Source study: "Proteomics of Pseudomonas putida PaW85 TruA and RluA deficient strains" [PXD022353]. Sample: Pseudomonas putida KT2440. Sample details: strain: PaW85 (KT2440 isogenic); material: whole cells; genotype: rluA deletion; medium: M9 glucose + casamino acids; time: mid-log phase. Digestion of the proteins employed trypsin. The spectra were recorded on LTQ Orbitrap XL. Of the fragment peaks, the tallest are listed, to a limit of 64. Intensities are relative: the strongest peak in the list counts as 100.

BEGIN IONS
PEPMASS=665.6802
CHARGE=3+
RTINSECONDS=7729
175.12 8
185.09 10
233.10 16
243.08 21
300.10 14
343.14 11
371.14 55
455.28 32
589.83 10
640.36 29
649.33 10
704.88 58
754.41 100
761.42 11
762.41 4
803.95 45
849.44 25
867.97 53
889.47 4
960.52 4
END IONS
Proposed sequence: EMGAVVETGPDGRPPLTIR
Assignment confidence: highly likely, 90%
Modified residues: none
Calculated mass: 1994.0255 Da
Mass error: -3.4 ppm
Matched intensity: 85%
Bonds covered: 8 of 18
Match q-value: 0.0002
Protein match: 3-phosphoshikimate 1-carboxyvinyltransferase (aroA, Q88M05)
Precursor neutral mass: 1994.019 Da
Residues whose order the peaks leave open: E1-M2, G3-A4, G9-D11, G12-I18
Assignments: 175.12 [y1] | 233.10 [a2] | 243.08 [b2-H2O] | 300.10 [b3-H2O] | 371.14 [b4-H2O] | 455.28 [y8^2+] | 589.83 [y11^2+] | 640.36 [y12^2+] | 704.88 [y13^2+] | 754.41 [y14^2+] | 803.95 [y15^2+] | 867.97 [y17^2+]